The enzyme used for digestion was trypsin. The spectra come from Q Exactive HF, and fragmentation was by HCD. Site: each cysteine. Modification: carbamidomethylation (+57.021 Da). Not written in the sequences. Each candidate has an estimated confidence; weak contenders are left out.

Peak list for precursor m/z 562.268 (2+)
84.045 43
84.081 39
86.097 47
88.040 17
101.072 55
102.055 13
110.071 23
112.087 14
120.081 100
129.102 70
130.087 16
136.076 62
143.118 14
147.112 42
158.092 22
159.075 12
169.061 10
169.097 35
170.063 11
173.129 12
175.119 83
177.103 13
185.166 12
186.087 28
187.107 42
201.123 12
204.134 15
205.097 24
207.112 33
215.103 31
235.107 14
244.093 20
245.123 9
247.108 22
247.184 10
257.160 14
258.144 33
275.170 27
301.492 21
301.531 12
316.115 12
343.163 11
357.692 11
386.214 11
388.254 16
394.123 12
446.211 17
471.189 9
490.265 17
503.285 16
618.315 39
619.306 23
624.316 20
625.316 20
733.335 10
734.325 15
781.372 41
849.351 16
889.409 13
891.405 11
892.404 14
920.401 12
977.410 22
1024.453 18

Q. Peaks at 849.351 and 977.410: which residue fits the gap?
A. It works out to 128.059, which fits glutamine (Q) (residue mass 128.059).

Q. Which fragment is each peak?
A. immonium Q-NH3 84.045, immonium K-NH3 84.081, immonium L/I 86.097, immonium D 88.040, immonium Q 101.072, y1-H2O 129.102, y1-NH3 130.087, immonium Y 136.076, y1 147.112, a2 187.107, b2 215.103, y2-H2O 257.160, y2-NH3 258.144, y2 275.170, b3 343.163, y3 388.254, YDD internal 394.123, y7-H2O^2 446.211, y4 503.285, y5 618.315, y6 781.372, b7 849.351, y7-H2O 891.405, y7-NH3 892.404, b8 977.410, y8 1024.453

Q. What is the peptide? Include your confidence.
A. VDQYDDLQK
Assignment confidence: 99%

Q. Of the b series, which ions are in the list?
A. b2, b3, b7 and b8.

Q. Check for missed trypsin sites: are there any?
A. No site was missed.

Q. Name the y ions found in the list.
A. y1, y2, y3, y4, y5, y6 and y8.

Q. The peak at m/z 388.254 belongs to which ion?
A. The ion y3 accounts for m/z 388.254: the last 3 residues (LQK), charge 1+.